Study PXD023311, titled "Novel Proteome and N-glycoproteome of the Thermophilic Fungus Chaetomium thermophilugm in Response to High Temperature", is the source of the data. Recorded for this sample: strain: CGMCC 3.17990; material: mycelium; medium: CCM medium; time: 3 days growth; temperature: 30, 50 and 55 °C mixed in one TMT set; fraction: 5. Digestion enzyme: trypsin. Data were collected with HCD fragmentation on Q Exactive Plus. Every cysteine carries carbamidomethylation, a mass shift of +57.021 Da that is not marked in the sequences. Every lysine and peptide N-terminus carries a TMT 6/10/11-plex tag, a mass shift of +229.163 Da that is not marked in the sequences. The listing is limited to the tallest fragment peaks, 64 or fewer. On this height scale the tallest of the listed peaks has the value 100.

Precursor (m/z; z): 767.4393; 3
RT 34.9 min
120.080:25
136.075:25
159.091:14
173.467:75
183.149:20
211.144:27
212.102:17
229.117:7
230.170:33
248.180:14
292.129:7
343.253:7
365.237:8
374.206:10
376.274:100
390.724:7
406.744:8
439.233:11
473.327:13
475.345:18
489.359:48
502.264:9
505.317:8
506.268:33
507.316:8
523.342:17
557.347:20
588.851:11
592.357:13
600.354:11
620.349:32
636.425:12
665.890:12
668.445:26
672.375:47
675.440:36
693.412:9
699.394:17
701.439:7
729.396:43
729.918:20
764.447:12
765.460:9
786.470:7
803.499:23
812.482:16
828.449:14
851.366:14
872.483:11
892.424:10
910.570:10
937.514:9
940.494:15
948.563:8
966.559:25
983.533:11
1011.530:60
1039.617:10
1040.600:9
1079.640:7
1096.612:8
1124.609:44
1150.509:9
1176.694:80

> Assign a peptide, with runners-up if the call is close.
IDVN(deam)GPNAIPLYQWLK
Reliability: 99%
Alternative assignments: none

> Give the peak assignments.
376.274 is y1+, 489.359 is y2+, 675.440 is y3+, 803.499 is y4+, 966.559 is y5+, 1079.640 is y6+, 1176.694 is y7+, 588.851 is y7++, 872.483 is y13++, 343.253 is b1+, 557.347 is b3+, 672.375 is b4+, 729.396 is b5+, 940.494 is b7+, 1011.530 is b8+, 1124.609 is b9+, 983.533 is a8+, 1096.612 is a9+, 183.149 is int. IP-CO, 211.144 is int. IP, 212.102 is int. PN, 292.129 is int. YQ, 374.206 is int. PLY, 502.264 is int. PLYQ, 136.075 is immonium Y, 159.091 is immonium W, 230.170 is tag ion

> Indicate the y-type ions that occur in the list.
y1, y2, y3, y4, y5, y6, y7 and y13.

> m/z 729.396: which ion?
The annotation at m/z 729.396 is b5+, which stands for the first 5 residues (IDVNG), charge 1+.

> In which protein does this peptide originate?
Glutathione peroxidase (CTHT_0029180, G0S830, Chaetomium thermophilum), residues 99 to 114.

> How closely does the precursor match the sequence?
The error is -0.9 ppm relative to the theoretical m/z of 767.4400.